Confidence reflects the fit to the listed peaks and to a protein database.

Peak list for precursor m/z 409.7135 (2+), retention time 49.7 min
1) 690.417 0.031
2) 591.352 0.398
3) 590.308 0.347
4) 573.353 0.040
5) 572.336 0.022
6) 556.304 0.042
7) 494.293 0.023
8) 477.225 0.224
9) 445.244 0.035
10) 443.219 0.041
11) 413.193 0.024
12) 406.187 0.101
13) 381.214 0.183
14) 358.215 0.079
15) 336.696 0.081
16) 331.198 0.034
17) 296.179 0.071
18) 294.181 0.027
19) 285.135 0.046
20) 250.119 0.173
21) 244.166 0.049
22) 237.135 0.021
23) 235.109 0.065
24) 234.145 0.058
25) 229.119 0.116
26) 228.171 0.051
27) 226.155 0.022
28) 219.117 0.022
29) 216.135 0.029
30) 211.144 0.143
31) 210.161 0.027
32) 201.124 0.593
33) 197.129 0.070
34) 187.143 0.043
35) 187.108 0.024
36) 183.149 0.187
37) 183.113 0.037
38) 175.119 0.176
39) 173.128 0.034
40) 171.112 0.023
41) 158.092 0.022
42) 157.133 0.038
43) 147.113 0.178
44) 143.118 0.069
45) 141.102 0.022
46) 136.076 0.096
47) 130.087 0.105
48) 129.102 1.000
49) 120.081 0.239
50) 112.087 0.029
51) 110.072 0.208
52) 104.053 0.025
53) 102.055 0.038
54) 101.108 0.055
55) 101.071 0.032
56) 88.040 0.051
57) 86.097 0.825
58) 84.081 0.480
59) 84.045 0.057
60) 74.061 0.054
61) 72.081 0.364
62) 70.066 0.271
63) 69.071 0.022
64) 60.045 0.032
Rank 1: DILAC(+71.04)GR (confidence 0.35) or LDLAAC(+57.02)R (confidence 0.10) or something else (confidence 0.55)
Identified fragments (best match): {"86.097": "imm(L/I)", "88.040": "a1", "112.087": "imm(R-NH3)", "158.092": "y1-NH3", "175.119": "y1", "201.124": "a2", "229.119": "b2", "406.187": "y3", "477.225": "y4", "590.308": "y5"}

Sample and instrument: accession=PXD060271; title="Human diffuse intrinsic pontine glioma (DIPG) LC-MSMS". Derived from Homo sapiens. Sample details: material: cells; extract: anti-Flag immunoprecipitation. Proteins were digested with trypsin. Instrument: Q Exactive HF, HCD.